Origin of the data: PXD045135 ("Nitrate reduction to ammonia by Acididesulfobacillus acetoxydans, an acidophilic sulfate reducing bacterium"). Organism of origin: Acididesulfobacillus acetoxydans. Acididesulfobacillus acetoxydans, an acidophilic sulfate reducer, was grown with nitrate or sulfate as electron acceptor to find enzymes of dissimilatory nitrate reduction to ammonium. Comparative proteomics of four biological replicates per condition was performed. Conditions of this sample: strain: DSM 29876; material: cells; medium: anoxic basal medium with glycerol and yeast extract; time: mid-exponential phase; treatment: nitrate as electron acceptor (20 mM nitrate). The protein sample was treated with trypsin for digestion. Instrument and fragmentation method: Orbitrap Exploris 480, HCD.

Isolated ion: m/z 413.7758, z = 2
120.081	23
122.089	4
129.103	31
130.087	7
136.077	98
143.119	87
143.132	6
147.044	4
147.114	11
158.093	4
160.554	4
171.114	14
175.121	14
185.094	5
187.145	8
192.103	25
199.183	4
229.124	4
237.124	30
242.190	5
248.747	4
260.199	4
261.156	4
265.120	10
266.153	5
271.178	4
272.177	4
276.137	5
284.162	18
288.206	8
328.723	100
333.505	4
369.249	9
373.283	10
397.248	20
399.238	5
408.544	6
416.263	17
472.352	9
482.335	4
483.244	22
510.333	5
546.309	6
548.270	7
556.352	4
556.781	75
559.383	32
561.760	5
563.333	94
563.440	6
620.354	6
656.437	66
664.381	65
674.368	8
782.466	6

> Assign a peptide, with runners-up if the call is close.
GIPSVILK
Estimated probability: 99%

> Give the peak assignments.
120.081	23 [unknown]
122.089	4 [unknown]
129.103	31 [y1-H2O]
130.087	7 [y1-NH3]
136.077	98 [unknown]
143.119	87 [a2]
143.132	6 [unknown]
147.044	4 [unknown]
147.114	11 [y1]
158.093	4 [unknown]
160.554	4 [unknown]
171.114	14 [b2]
175.121	14 [unknown]
185.094	5 [unknown]
187.145	8 [unknown]
192.103	25 [unknown]
199.183	4 [unknown]
229.124	4 [unknown]
237.124	30 [unknown]
242.190	5 [y2-H2O]
248.747	4 [unknown]
260.199	4 [y2]
261.156	4 [unknown]
265.120	10 [unknown]
266.153	5 [int. PSV-H2O]
271.178	4 [unknown]
272.177	4 [unknown]
276.137	5 [unknown]
284.162	18 [int. PSV]
288.206	8 [unknown]
328.723	100 [y6 2+]
333.505	4 [unknown]
369.249	9 [unknown]
373.283	10 [y3]
397.248	20 [int. IPSV]
399.238	5 [unknown]
408.544	6 [unknown]
416.263	17 [unknown]
472.352	9 [y4]
482.335	4 [unknown]
483.244	22 [unknown]
510.333	5 [int. PSVIL]
546.309	6 [unknown]
548.270	7 [unknown]
556.352	4 [unknown]
556.781	75 [unknown]
559.383	32 [y5]
561.760	5 [unknown]
563.333	94 [unknown]
563.440	6 [unknown]
620.354	6 [unknown]
656.437	66 [y6]
664.381	65 [unknown]
674.368	8 [unknown]
782.466	6 [unknown]

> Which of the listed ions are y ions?
y1, y2, y3, y4, y5 and y6.

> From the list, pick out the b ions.
b2.

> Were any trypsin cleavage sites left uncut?
None present.